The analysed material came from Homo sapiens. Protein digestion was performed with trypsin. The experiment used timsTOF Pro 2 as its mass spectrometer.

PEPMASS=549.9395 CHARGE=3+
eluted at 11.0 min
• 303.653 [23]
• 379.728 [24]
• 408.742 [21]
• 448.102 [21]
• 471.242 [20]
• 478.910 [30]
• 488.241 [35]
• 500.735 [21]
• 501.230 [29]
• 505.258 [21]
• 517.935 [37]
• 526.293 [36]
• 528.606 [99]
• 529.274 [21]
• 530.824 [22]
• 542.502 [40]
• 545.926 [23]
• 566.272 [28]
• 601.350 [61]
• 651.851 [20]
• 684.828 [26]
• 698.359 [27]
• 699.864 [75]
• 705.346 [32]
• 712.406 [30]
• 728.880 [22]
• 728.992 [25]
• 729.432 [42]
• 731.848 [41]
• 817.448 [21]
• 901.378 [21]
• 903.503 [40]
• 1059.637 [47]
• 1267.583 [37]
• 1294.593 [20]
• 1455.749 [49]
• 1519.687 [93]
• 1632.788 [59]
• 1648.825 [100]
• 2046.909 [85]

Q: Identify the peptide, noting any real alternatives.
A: KGPAEDM[Oxidation]SSKLNQAR
Reliability: 99%
Competing matches: none in contention

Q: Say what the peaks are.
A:
- 601.35: y5
- 729.43: y6
- 408.74: y7++
- 903.50: y8
- 1294.59: y11
- 731.85: y13++
- 1519.69: y14
- 712.41: y6-NH3
- 901.38: b9-H2O
- 528.61: prec-CH4SO+++